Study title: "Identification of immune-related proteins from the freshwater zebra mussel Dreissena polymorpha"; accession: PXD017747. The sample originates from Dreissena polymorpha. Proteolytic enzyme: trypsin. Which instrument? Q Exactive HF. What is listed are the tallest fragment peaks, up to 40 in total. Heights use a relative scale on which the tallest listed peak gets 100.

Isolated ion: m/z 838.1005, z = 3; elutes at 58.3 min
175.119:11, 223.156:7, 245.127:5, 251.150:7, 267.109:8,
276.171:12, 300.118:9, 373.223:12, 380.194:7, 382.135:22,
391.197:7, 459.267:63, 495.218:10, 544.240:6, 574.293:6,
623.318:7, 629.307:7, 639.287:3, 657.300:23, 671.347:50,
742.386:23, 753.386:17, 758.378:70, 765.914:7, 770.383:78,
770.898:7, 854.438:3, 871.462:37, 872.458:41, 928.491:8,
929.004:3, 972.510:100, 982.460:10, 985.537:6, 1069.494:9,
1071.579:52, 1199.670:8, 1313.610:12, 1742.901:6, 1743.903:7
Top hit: FKDEHIPDSPFKVTISPDGGVAR
P(correct): 0.99
Next best: -
Modifications: none | Molecular formula: C113H174N30O35 | Calculated mass: 2511.2758 Da | Intensity explained: 96% | Cleavages seen: 15 of 22 | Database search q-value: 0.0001 | Source protein: Filamin-A (DPMN_032751, A0A9D4RKE0) | Residues: 520-542 | Protein's organism: Dreissena polymorpha
Fragment assignments:
175.119:11 y1, 223.156:7 int. HI-CO, 245.127:5 int. PF, 251.150:7 int. HI, 267.109:8 int. EH,
276.171:12 b2, 300.118:9 int. PDS, 373.223:12 int. PFK, 380.194:7 int. EHI, 382.135:22 int. DEH,
391.197:7 b3, 459.267:63 y5, 495.218:10 int. DEHI, 544.240:6 int. PDSPF, 574.293:6 y6,
623.318:7 ?, 629.307:7 a5, 639.287:3 b5-H2O, 657.300:23 b5, 671.347:50 y7,
742.386:23 a6, 753.386:17 ?, 758.378:70 y8, 765.914:7 y15++, 770.383:78 b6,
770.898:7 b13++, 854.438:3 y9-NH3, 871.462:37 y9, 872.458:41 y9 isotope, 928.491:8 y18++,
929.004:3 ?, 972.510:100 y10, 982.460:10 b8, 985.537:6 ?, 1069.494:9 b9,
1071.579:52 y11, 1199.670:8 y12, 1313.610:12 b11, 1742.901:6 y17, 1743.903:7 y17 isotope